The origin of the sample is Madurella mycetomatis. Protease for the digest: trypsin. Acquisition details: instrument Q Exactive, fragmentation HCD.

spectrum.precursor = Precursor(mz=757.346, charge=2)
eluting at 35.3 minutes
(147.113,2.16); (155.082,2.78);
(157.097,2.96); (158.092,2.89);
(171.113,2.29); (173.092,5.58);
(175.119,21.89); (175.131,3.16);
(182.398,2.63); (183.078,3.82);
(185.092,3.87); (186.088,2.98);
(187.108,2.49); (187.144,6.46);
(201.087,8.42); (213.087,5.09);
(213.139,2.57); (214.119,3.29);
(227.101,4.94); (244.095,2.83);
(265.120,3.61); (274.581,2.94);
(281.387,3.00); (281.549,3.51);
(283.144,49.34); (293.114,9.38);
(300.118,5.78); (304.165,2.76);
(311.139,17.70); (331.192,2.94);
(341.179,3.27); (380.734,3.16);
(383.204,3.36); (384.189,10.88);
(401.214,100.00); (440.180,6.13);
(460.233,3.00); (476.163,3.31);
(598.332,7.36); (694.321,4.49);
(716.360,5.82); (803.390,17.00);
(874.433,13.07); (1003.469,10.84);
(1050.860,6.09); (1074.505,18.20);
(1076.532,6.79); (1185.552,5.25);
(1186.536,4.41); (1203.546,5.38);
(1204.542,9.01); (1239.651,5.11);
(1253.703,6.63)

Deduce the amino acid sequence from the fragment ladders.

The precursor at m/z 757.346 with charge 2+ has a neutral mass of 1512.677 Da.

y ions, from the C-terminus, starting at water plus a proton (19.018):
y1 175.119: +156.101 = R
y2 304.165: +129.046 = E
y3 401.214: +97.049 = P
y? 716.360: +315.146 = an unassigned stretch
y? 803.390: +87.030 = S
y? 874.433: +71.043 = A
y? 1003.469: +129.036 = E
y? 1074.505: +71.036 = A
y? 1203.546: +129.041 = E
What is left from the last y ion to MH+: 310.14 = a mass that would fit F + Y

Take a proton (1.007) as the start and read the b series from the N-terminus:
b2 311.139: +310.132 = a mass that would fit F + Y
b3 440.180: +129.041 = E

These singly charged ions give only part of the sequence: [310.132]EAEAS[315.146]PER.

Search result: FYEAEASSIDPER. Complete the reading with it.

310.132 = FY (calculated 310.132)
315.146 = SID (calculated 315.143)
The whole peptide comes to 1512.673 Da, against 1512.677 measured.

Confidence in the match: very high
Annotation:
  175.119 y1
  304.165 y2
  401.214 y3
  716.360 y6
  803.390 y7
  874.433 y8
  1003.469 y9
  1074.505 y10
  1203.546 y11
  311.139 b2
  440.180 b3
  158.092 y1-NH3
  383.204 y3-H2O
  384.189 y3-NH3
  1185.552 y11-H2O
  1186.536 y11-NH3
  283.144 a2
  173.092 internal EA-CO
  183.078 internal EA-H2O
  185.092 internal DP-CO
  201.087 internal EA
  213.087 internal DP
  227.101 internal PE
  265.120 internal YE-CO
  293.114 internal YE